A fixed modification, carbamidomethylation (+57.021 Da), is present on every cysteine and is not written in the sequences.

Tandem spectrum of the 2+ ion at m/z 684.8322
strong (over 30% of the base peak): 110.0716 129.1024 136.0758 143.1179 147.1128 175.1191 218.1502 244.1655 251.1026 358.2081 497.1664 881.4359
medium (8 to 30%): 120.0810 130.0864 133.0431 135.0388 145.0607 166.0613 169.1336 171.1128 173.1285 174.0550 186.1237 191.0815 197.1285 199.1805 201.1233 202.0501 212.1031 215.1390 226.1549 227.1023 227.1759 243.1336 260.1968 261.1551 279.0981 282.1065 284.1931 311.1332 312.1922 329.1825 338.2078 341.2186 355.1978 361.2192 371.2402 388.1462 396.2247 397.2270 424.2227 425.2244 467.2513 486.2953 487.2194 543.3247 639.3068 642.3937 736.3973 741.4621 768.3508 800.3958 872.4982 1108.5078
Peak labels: 147.1128 -> y1 +K; 261.1551 -> y2 +N; 358.2081 -> y3 +P; 543.3247 -> y5 +GK; 642.3937 -> y6 +V; 741.4621 -> y7 +V; 872.4982 -> y8 +M; 279.0981 -> b2 +DY; 497.1664 -> b3 +W[Dioxidation]; 1108.5078 -> b9; 129.1024 -> y1-H2O; 130.0864 -> y1-NH3; 251.1026 -> a2; 136.0758 -> Imm-Y
Peptide call: DYW[Dioxidation]MVVGKPNK - fairly high
Molecular formula: C62H93N15O18S
Theoretical neutral mass: 1367.6544 Da
Precursor mass error: -3.3 ppm
Share of listed intensity explained: 32%
Cleavages seen: 8 of 10
Precursor neutral mass: 1367.650 Da
Order not shown by the fragments: D1-Y2, G7-K8

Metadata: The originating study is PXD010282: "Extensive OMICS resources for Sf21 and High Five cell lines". Species listed for the study: Spodoptera frugiperda and Trichoplusia ni. Sample details: strain: Sf21; material: cells; extract: tryptic peptides, high pH reversed-phase prefractionated; method: MaxQuant Andromeda peak list, HCD FTMS. Protease: trypsin. Multiply charged fragments may be listed at their singly charged m/z, since the data were charge-deconvoluted.